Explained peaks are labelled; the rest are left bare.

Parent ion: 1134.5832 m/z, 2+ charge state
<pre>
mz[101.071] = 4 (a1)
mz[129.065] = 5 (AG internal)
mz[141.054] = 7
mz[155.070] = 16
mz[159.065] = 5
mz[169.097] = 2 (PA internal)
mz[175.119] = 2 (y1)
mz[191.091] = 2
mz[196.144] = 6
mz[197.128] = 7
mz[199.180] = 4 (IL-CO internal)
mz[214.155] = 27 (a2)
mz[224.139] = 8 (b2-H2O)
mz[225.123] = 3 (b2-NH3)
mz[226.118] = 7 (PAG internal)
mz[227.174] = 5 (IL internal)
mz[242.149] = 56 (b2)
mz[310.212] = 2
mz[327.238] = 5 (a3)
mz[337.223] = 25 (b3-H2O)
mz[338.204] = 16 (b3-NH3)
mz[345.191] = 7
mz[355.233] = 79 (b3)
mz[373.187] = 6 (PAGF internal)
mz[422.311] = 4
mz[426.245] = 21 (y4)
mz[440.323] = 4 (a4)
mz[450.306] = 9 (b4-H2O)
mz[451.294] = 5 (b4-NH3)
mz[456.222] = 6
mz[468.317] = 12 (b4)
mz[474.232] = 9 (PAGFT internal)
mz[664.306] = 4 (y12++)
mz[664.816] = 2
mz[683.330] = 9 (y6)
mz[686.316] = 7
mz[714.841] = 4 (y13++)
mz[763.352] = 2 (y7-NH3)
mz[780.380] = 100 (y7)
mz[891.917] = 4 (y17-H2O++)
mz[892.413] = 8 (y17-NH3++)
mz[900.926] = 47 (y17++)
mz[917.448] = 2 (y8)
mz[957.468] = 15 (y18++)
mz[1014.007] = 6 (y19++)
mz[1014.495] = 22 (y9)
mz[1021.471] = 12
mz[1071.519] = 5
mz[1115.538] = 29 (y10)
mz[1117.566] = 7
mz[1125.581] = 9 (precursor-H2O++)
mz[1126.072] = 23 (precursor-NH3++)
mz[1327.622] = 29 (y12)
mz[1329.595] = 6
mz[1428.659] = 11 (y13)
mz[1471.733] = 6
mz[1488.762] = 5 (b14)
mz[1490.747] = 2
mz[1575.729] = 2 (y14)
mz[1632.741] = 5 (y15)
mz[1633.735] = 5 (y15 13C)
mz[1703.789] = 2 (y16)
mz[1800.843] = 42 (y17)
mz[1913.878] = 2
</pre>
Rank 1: QILLPAGFTPDTPHPPC[Carbamidomethyl]PPGR
Probability: 99%
Modified residues: carbamidomethylation on C17 | Formula: C103H158N28O28S | Calculated monoisotopic mass: 2267.1521 Da | Bond coverage: 15 of 20 | From protein: Ciliary microtubule inner protein 2A (CIMIP2A, Q6J272) | Protein positions: 123-143 | Organism: Homo sapiens | Measured neutral mass: 2267.152 Da

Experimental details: Organism: Homo sapiens. Sample conditions: material: ejaculated spermatozoa. Peptides were produced with trypsin as the protease. Peptide fragmentation: HCD.